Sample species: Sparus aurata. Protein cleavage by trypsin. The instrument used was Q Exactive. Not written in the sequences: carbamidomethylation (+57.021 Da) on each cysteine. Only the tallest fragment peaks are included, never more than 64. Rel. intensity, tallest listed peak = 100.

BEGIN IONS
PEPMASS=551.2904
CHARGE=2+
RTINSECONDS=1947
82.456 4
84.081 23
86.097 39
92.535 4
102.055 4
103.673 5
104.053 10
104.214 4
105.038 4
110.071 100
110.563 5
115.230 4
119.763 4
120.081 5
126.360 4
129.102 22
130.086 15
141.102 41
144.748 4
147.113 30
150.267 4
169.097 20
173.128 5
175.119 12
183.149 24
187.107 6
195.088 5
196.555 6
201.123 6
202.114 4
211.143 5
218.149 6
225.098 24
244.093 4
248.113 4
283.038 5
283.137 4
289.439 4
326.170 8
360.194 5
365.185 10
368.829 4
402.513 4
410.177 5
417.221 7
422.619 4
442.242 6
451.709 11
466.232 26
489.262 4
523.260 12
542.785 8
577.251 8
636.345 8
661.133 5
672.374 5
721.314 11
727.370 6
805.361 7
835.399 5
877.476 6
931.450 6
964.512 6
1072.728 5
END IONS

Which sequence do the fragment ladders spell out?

Precursor neutral mass is 1100.566 Da (m/z 551.2904, charge state 2+).

Here is the y series, read from the C-terminus and starting from water plus a proton (19.018):
y1 147.113: +128.095 = K
y3 365.185: +218.072 = perhaps A + M(+15.99), or M + S (order unknown)
y4 466.232: +101.047 = T
y? 877.476: +411.244 = residues not identified by this step
y? 964.512: +87.036 = S
Final y -> MH+: 137.06 = H

Start at 1.007 (a proton) and follow the b series from the N-terminus:
b2 225.098: +224.091 = perhaps H + S (order unknown)
b4 410.177: +185.079 = perhaps A + N, or G + Q (order unknown)
b5 523.260: +113.083 = L/I
b6 636.345: +113.085 = L/I

The steps fix HS[185.079]LLT[218.072]K, where a mass stands for residues that they leave open. L = Leu or Ile.

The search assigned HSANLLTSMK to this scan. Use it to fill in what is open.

The gap of 185.079 is AN, calculated 185.080.
The gap of 218.072 is SM, calculated 218.073.
Peptide mass: 1100.565 Da (calculated).

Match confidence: confident, 99%
What each peak is: 110.07 is immonium H; 86.10 is immonium L/I; 147.11 is y1; 466.23 is y4; 225.10 is b2; 84.08 is immonium K-NH3; 129.10 is y1-H2O; 130.09 is y1-NH3; 523.26 is b5; 365.19 is y3; 104.05 is immonium M; 636.35 is b6; 964.51 is y9; 877.48 is y8; 360.19 is b7-H2O++; 410.18 is b4